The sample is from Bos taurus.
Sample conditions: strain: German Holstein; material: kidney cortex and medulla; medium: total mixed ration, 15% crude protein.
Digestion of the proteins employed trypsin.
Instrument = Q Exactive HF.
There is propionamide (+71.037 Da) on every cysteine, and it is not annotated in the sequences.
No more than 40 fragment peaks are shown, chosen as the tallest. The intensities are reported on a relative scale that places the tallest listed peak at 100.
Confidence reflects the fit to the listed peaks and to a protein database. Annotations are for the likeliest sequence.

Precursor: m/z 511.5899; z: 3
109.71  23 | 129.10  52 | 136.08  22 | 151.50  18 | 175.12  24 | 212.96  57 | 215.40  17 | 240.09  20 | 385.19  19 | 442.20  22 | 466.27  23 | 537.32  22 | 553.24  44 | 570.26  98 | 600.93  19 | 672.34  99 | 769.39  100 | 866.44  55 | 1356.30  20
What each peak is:
769.39 → y(7)
672.34 → y(6)
570.26 → b(6)
866.44 → y(8)
553.24 → b(6)-NH3
175.12 → y(1)
442.20 → b(4)
385.19 → y(7)^2
ID: QNQAAGPPPPNQASR
P(correct): 0.90
Elemental formula: C63H101N23O22
Theoretical neutral mass: 1531.7492 Da
Precursor mass error: -0.8 ppm
Explained intensity: 61%
Bonds covered: 6 of 14
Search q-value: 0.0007
Organism: Bos taurus
Neutral mass: 1531.748 Da